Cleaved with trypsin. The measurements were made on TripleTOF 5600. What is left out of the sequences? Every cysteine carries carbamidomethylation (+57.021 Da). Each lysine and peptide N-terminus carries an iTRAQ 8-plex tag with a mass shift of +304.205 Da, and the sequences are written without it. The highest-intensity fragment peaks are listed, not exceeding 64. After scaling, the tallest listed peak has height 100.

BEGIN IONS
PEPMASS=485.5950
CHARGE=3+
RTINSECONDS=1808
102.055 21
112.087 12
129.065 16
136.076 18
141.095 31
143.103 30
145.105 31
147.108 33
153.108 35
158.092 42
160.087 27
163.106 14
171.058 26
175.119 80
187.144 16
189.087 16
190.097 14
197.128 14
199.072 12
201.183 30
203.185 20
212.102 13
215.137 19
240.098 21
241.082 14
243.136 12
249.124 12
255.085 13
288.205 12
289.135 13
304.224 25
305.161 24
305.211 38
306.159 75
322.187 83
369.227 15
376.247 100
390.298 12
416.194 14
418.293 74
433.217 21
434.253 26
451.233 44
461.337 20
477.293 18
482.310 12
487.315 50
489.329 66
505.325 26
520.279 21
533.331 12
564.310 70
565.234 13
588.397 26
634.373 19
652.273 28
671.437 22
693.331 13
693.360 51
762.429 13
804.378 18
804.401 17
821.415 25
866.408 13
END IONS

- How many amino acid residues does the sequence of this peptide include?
  9 residues in total.

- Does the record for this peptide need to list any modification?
  Negative.

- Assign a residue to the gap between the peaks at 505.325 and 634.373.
  Observed 129.048, residue mass 129.043, matched to glutamate (E).

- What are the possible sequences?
  1. LSEQELEFR [0.99]

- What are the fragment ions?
  imm E 102.055 | imm R-17 112.087 | y1-17 158.092 | y1 175.119 | y2-17 305.161 | cleaved tag 305.211 | y2 322.187 | a1 390.298 | b1 418.293 | y3-18 433.217 | y3 451.233 | b2-18 487.315 | b2 505.325 | y4 564.310 | b3 634.373 | y5 693.360 | b4 762.429 | y6-17 804.378 | y6 821.415

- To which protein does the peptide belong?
  MICOS complex subunit Mic60 (Immt, Q8CAQ8), residues 516 to 524.